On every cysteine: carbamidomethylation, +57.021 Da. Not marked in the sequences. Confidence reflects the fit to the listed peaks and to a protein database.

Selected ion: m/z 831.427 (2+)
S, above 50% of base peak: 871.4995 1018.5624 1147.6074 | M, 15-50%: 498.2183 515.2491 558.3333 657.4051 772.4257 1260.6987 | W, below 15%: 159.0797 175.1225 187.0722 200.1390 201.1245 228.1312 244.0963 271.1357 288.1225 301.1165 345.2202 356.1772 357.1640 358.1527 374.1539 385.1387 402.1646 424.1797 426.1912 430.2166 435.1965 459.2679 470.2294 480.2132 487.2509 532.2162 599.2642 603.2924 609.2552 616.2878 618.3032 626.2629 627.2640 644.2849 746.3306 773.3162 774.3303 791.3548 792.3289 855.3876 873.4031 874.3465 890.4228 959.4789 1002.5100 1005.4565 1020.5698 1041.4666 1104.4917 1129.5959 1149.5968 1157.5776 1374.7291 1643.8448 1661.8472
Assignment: TGENLEFVDVVNGLR 0.99
Theoretical neutral mass: 1660.8420 Da
Matched intensity: 78%
Cleavages seen: 10 of 14
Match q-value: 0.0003
Protein: Proteinase inhibitor I25, cystatin (E5676_scaffold83G001230, A0A5D3C2L1)
Location: 38-52
Organism: Cucumis melo
Residues whose order the peaks leave open: T1-E3, G13-R15
Peak labels: {"int. GE": 187.07, "b3": 288.12, "y3": 345.22, "b4-17": 385.14, "b4": 402.16, "y4": 459.27, "a5": 487.25, "b5-17": 498.22, "b5": 515.25, "y5": 558.33, "a6": 616.29, "b6-17": 627.26, "b6": 644.28, "y6": 657.41, "y7": 772.43, "b7-17": 774.33, "b7": 791.35, "y8": 871.50, "b8-17": 873.40, "b8": 890.42, "b9": 1005.46, "y9": 1018.56, "y10-18": 1129.60, "y10": 1147.61, "y11": 1260.70, "y12": 1374.73, "precursor": 1661.85}

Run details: The sample is from Cucumis melo var. momordica. Sample conditions: material: phloem sap extracellular vesicles. Proteolysis was carried out with trypsin. Instrument: TripleTOF 5600.